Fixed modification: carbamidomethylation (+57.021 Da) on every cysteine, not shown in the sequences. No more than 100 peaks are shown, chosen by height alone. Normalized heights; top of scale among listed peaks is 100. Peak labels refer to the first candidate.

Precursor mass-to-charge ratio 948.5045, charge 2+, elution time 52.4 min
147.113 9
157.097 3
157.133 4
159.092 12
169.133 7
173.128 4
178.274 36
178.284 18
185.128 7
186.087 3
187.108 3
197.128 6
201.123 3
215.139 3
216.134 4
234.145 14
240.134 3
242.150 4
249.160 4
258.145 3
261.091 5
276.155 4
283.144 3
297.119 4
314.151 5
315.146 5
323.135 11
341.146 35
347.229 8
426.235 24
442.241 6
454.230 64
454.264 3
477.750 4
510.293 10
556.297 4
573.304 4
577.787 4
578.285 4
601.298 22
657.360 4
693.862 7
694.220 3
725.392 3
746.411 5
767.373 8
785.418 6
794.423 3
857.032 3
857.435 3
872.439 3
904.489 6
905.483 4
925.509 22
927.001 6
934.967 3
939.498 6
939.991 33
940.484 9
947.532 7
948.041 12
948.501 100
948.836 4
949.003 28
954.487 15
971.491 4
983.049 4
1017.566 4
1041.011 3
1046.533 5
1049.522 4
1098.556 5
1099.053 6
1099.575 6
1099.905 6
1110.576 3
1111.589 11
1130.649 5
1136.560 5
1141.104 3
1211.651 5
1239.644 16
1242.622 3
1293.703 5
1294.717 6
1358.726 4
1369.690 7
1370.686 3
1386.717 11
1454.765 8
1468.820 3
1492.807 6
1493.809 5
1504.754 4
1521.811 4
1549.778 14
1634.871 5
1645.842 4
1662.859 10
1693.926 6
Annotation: 147.113 y1 +K, 234.145 y2 +S, 347.229 y3 +L, 510.293 y4 +Y, 657.360 y5 +F, 785.418 y6 +Q, 971.491 y7 +W, 1454.765 y12, 442.241 b3 +[+43.0058]-RIE, 725.392 b6 +PSV, 925.509 b8 +SL, 1111.589 b9 +W, 556.297 b9(2+), 1239.644 b10 +Q, 1386.717 b11 +F, 693.862 b11(2+), 1549.778 b12 +Y, 1662.859 b13 +L, 216.134 y2-H2O, 1369.690 b11-NH3, 1645.842 b13-NH3, 1211.651 a10, 1358.726 a11, 1634.871 a13, 939.498 precursor-H2O(2+), 939.991 precursor-NH3(2+), 948.501 precursor(2+), 159.092 immonium W, 949.003 precursor(2+) M+1, 1370.686 b11-NH3 M+1
Proposed sequence: [+43.0058]-RIEPSVSLWQFYLSK
Estimated confidence: 50%
Other possibilities: none found
Measured neutral mass: 1894.994 Da

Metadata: Species listed for the study: Homo sapiens and Mus musculus. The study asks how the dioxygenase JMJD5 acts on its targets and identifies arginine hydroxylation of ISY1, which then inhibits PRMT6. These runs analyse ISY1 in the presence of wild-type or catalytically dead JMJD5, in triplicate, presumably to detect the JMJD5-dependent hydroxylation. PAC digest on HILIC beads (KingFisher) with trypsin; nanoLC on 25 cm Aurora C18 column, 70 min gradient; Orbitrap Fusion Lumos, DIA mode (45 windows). Conditions of this sample: genotype: JMJD5 catalytically dead mutant. Digestion: trypsin. Which instrument and fragmentation? Orbitrap Fusion Lumos and HCD.